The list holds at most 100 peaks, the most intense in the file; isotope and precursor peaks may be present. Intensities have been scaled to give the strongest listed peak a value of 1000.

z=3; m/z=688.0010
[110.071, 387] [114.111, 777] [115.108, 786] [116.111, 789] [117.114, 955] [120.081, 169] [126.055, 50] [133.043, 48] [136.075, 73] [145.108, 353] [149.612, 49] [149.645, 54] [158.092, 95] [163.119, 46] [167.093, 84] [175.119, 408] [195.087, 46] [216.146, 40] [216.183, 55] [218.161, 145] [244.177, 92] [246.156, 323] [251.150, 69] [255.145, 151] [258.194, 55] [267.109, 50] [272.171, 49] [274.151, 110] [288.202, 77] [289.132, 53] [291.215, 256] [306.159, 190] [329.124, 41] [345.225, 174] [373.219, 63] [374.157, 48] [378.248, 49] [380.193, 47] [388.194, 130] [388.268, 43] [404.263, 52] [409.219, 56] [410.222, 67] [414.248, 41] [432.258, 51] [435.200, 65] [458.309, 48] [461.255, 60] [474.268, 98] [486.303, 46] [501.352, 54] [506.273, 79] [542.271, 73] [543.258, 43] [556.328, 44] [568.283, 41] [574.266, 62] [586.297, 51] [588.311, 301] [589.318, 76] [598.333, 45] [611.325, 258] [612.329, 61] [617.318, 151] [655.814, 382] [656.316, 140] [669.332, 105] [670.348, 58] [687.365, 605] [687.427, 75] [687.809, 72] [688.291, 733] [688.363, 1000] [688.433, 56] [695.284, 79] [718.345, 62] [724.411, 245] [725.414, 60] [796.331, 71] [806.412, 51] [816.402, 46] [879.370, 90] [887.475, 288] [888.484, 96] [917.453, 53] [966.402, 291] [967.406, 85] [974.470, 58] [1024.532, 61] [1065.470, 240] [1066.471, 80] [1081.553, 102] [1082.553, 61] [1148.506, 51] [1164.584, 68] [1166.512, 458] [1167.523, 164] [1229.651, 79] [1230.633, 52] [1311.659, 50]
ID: [iTRAQ4plex]-ENPTTFM[Oxidation]GHYLHEVAR (0.99)
Mods: an iTRAQ 4-plex tag on the N-terminus and oxidation on M7
Calculated mass: 2060.9860 Da
Error: -2.3 ppm
Explained intensity: 47%
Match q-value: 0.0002
Precursor neutral mass: 2060.981 Da
Residues whose order the peaks leave open: P3-T4, T5-M7
Explained peaks:
117.114,reporter
116.111,reporter
115.108,reporter
114.111,reporter
175.119,y1
110.071,imm(H)
145.108,tag ion
246.156,y2
887.475,y7
611.325,y5
724.411,y6
345.225,y3
120.081,imm(F)
388.194,b2
274.151,b1
669.332,b5-H2O
1081.553,y9
474.268,y4
888.484,y7 isotope
158.092,y1-NH3
136.075,imm(Y)
1164.584,y10-CH4SO
612.329,y5 isotope
1082.553,y9 isotope
1024.532,y8
725.414,y6 isotope
974.470,b8-CH4SO
917.453,b7-CH4SO
586.297,b4
1311.659,y11-CH4SO
380.193,internal-LHE
816.402,b6-H2O
543.258,internal-YLHE
568.283,b4-H2O

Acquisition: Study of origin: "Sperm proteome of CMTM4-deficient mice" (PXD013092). Sample from Mus musculus. Conditions of this sample: material: sperm; itraq mix: Cmtm4 knockout and wild type. The protein sample was treated with trypsin for digestion. The measurements were made on Q Exactive.